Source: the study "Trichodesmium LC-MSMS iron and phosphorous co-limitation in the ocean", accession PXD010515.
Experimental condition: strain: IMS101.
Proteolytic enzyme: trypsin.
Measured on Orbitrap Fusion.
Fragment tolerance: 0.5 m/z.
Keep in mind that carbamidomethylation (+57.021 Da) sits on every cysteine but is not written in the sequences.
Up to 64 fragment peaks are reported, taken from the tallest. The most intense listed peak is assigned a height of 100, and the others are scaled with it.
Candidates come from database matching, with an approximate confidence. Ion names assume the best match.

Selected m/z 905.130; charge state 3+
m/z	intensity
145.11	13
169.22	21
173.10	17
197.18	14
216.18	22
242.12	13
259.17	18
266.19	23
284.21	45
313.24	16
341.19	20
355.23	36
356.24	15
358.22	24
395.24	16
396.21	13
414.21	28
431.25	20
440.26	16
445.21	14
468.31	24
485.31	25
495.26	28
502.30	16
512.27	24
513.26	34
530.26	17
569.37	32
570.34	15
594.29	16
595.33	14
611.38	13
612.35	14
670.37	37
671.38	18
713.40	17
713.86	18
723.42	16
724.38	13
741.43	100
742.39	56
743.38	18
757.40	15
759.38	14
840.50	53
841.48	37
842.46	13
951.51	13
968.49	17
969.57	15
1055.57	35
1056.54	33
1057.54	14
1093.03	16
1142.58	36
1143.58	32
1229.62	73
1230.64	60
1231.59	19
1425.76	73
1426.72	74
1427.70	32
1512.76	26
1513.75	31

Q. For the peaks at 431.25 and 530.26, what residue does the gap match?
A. The step is 99.01; valine (V) has residue mass 99.07 and matches it.

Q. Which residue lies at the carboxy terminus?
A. Lysine (K).

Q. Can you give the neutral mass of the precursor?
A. (m/z − 1.00728) × 3 = 2712.368 Da.

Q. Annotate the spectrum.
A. y2 = 284.21; y3 = 355.23; y4 = 468.31; y5 = 569.37; y6 = 670.37; y7 = 741.43; y8 = 840.50; y9 = 968.49; y10 = 1055.57; y11 = 1142.58; y12 = 1229.62; y14 = 1425.76; y14(2+) = 713.86; y15 = 1512.76; y15(2+) = 757.40; y21(2+) = 1093.03; b2 = 173.10; b5 = 431.25; b5(2+) = 216.18; b6 = 530.26; y2-18 = 266.19; y7-18 = 723.42; y9-17 = 951.51; b3-18 = 242.12; b5-17 = 414.21; b6-18 = 512.27; b6-17 = 513.26; b7-18 = 611.38; b7-17 = 612.35; a2 = 145.11; a6 = 502.30; y5 M+1 = 570.34; y6 M+1 = 671.38; y7 M+1 = 742.39; y11 M+1 = 1143.58; y12 M+1 = 1230.64; y14 M+1 = 1426.72

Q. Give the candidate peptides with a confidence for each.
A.
#1 ATSNGVVNTTQQSPVSSSQVATTIAHK 0.99

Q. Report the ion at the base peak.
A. Peak at m/z 741.43, assigned y7: the last 7 residues (ATTIAHK), charge 1+.

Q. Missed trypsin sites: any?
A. No, none.

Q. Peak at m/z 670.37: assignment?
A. It is y6 at m/z 670.37: the last 6 residues (TTIAHK), charge 1+.

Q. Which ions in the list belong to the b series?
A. b2, b5 and b6.